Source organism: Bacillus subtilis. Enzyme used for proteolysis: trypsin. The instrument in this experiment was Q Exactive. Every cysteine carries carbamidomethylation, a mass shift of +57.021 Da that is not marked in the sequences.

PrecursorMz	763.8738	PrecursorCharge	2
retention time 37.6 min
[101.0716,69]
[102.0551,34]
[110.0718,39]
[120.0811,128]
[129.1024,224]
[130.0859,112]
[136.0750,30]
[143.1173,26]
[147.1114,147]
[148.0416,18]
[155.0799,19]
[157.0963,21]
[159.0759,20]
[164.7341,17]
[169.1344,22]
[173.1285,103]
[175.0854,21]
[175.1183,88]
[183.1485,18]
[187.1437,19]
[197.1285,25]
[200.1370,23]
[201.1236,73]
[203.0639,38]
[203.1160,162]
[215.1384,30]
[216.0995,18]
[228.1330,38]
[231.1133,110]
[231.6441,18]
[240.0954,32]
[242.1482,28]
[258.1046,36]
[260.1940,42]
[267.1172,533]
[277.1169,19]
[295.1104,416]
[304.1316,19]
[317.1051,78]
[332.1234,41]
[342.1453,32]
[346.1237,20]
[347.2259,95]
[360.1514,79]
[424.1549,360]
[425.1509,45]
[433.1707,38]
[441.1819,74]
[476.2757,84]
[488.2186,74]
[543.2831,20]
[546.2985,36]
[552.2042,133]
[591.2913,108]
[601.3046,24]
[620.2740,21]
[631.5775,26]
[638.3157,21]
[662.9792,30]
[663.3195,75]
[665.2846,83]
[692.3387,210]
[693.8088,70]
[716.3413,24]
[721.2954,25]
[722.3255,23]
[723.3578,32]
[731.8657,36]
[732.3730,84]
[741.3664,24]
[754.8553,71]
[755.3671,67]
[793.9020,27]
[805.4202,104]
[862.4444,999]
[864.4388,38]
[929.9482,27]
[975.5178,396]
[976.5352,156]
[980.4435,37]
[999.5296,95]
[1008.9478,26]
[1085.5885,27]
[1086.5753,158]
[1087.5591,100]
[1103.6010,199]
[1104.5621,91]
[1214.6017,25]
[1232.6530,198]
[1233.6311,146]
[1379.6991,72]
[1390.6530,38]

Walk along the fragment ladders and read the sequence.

Since the precursor at m/z 763.8738 has charge 2+, its neutral mass is 1525.733 Da.

y series (read from the C-terminus; start 19.018, water plus a proton):
y1 147.1114: +128.0936 = K
y2 260.1940: +113.0826 = L/I
y3 347.2259: +87.0319 = S
y4 476.2757: +129.0498 = E
y5 591.2913: +115.0156 = D
y6 692.3387: +101.0474 = T
y7 805.4202: +113.0815 = L/I
y8 862.4444: +57.0242 = G
y9 975.5178: +113.0734 = L/I
y? 1379.6991: +404.1813 = residues left unassigned
Subtracting the last y ion from MH+: 147.04 = M(+15.99)

Starting from a proton (1.007), the b series reads from the N-terminus:
b2 295.1104: +294.1031 = possibly F + M(+15.99), or M + Y
b3 424.1549: +129.0445 = E
b4 552.2042: +128.0493 = Q
b5 665.2846: +113.0804 = L/I
b6 722.3255: +57.0409 = G

Between the cleavages of b 295.1104 and y 1379.6991, by the precursor mass: 147.06 = F

The peptide matched here is M[Oxidation]FEQLGITDESLK; its mass is calculated as 1525.733 Da. The masses do not tell L from I, so that choice is not read from the ladders.

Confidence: high
Ions assigned: 147.1114: y1, 260.1940: y2, 347.2259: y3, 476.2757: y4, 591.2913: y5, 692.3387: y6, 805.4202: y7, 862.4444: y8, 975.5178: y9, 1103.6010: y10, 1232.6530: y11, 1379.6991: y12, 295.1104: b2, 424.1549: b3, 552.2042: b4, 665.2846: b5, 722.3255: b6, 129.1024: y1-H2O, 130.0859: y1-NH3, 1085.5885: y10-H2O, 1086.5753: y10-NH3, 543.2831: y10-H2O^2, 1214.6017: y11-H2O, 360.1514: b3-CH4SO, 267.1172: a2, 731.8657: parent-CH4SO^2, 754.8553: parent-H2O^2, 755.3671: parent-NH3^2, 173.1285: internal SL-CO, 187.1437: internal IT-CO, 197.1285: internal IT-H2O, 201.1236: internal SL, 215.1384: internal IT, 240.0954: internal EQ-H2O, 242.1482: internal QL, 258.1046: internal EQ, 277.1169: internal FE, 346.1237: internal TDE, 101.0716: immonium Q, 102.0551: immonium E, 120.0811: immonium F